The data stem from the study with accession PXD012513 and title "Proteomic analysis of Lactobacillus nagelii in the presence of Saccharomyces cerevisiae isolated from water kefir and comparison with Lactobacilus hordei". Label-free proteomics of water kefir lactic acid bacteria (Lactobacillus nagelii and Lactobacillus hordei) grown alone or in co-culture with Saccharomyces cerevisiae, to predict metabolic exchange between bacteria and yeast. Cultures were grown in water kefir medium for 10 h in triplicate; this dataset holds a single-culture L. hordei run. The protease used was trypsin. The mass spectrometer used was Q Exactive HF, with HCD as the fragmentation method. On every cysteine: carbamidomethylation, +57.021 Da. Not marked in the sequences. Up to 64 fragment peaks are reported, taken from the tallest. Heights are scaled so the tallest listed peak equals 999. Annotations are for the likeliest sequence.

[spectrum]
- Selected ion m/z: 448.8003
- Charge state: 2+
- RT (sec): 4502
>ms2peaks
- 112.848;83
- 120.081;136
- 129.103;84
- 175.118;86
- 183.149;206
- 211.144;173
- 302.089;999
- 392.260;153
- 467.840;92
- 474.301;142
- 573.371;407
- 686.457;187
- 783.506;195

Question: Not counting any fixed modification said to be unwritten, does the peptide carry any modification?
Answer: No, nothing to report.

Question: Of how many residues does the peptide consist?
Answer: It contains 8 residues.

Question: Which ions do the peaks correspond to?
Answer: y1 175.118 | y4 474.301 | y5 573.371 | y6 686.457 | y7 783.506 | y7^2 392.260 | b2 211.144 | a2 183.149

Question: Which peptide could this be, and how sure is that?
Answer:
  IPIVLVSR: 99%

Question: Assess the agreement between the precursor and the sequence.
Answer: That is an error of +0.6 ppm, since the calculated m/z is 448.8000.